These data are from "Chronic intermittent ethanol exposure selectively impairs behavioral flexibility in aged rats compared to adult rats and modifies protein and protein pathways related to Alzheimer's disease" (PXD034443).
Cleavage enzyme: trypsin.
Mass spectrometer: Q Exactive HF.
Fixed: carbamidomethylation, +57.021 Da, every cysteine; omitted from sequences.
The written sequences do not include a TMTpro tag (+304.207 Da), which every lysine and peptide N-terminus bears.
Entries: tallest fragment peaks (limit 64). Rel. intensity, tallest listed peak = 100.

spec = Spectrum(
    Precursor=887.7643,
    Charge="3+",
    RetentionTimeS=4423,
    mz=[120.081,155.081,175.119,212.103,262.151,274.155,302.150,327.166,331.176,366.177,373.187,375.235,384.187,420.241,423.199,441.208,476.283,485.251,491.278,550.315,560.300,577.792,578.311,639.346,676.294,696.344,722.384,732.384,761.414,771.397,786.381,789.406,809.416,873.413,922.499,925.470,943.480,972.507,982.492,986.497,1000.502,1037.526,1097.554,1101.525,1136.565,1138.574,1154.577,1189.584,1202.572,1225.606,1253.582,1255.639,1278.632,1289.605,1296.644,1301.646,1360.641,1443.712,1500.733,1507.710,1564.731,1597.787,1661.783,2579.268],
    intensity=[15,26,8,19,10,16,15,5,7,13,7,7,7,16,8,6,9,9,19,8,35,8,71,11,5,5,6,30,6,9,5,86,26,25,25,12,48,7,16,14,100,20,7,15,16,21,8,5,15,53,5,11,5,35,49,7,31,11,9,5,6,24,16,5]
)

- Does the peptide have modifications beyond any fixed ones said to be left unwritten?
  Reportable modification: yes; oxidation on M19.

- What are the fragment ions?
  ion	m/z
y(1)	175.119
y(2)	262.151
y(3)	375.235
y(4)	476.283
y(5)	639.346
y(6)	786.381
y(7)	873.413
y(8)	986.497
y(9)	1101.525
y(10)	1202.572
y(11)	1289.605
y(12)	1360.641
y(13)	1507.710
y(14)	1564.731
y(15)	1661.783
b(1)	420.241
b(2)	491.278
b(3)	578.311
b(5)	732.384
b(6)	789.406
b(8)	943.480
b(9)	1000.502
b(10)	1097.554
b(11)	1154.577
b(12)	1301.646
y(6)-CH4SO	722.384
y(7)-CH4SO	809.416
y(8)-CH4SO	922.499
y(9)-CH4SO	1037.526
y(10)-CH4SO	1138.574
y(11)-CH4SO	1225.606
y(12)-CH4SO	1296.644
y(13)-CH4SO	1443.712
y(14)-CH4SO	1500.733
y(15)-CH4SO	1597.787
b(3)-H2O	560.300
b(6)-H2O	771.397
b(8)-H2O	925.470
b(9)-H2O	982.492
b(11)-H2O	1136.565
a(3)	550.315
a(6)	761.414
a(9)	972.507
PG internal	155.081
PGG internal	212.103
PGF internal	302.150
PGGPG internal	366.177
PGFA internal	373.187
PGGPGG internal	423.199
immonium F	120.081

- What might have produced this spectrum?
  1. DASPGGPGGPGFASTDISM[+15.9949]YTLSR (confidence 0.99)

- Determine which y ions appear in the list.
  y1, y2, y3, y4, y5, y6, y7, y8, y9, y10, y11, y12, y13, y14 and y15.

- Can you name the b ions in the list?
  b1, b2, b3, b5, b6, b8, b9, b10, b11 and b12.

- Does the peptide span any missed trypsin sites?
  Zero missed sites.

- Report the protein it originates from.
  Voltage-dependent calcium channel gamma-8 subunit (Cacng8, Q8VHW5), residues 288 to 311.